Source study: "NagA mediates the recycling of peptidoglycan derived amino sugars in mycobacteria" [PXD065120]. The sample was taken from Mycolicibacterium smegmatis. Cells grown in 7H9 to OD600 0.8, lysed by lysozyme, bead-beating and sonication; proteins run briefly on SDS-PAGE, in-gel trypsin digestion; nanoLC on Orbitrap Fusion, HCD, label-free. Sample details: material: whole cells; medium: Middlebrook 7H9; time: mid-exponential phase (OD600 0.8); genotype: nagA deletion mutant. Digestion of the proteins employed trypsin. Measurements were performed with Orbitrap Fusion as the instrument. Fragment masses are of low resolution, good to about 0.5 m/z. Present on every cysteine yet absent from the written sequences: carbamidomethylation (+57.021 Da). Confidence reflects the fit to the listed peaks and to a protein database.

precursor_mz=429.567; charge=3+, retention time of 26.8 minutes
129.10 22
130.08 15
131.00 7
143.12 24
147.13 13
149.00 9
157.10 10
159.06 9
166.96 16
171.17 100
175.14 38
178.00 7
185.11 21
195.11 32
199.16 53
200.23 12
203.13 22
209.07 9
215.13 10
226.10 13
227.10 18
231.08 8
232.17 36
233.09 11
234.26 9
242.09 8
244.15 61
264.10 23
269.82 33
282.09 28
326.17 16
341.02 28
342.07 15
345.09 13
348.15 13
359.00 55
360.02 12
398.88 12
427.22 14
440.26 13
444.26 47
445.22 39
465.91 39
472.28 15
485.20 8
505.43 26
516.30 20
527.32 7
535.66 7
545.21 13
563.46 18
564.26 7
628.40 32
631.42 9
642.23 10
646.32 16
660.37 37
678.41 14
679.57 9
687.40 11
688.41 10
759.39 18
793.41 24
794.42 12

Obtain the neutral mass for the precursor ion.
1285.679 Da, calculated as (m/z − 1.00728) × 3.

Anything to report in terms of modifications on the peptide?
No.

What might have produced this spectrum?
VVGTHDDLFKR - near certain

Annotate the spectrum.
y1-18 = 157.10 | a2 = 171.17 | y1 = 175.14 | b2 = 199.16 | y7^2 = 465.91 | y8^2 = 516.30 | y9-18^2 = 535.66 | y4 = 563.46 | y4+i = 564.26 | y5 = 678.41 | y6 = 793.41 | y6+i = 794.42

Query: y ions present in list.
y1, y4, y5, y6, y7 and y8.

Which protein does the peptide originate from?
Biotin sulfoxide reductase bisC (Molybdopterin oxidoreductase) (bisC, I7G9A9), residues 154 to 164.

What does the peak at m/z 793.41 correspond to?
The identity of the m/z 793.41 peak is y6: the last 6 residues (DDLFKR), charge 1+.